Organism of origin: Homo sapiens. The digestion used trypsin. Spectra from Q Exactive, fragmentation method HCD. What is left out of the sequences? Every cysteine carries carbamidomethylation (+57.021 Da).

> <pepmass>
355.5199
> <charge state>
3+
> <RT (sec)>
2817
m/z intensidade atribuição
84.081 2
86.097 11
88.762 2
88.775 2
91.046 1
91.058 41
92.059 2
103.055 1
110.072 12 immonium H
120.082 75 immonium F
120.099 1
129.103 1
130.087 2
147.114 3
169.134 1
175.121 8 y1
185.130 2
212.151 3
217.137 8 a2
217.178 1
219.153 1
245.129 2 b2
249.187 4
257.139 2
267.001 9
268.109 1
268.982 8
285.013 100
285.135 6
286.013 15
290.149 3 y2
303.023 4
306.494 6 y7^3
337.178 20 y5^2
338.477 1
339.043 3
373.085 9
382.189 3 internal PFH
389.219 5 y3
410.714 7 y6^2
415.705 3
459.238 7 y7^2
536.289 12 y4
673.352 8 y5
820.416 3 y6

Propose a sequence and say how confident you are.
FPFHFVDR (almost certain, 99%)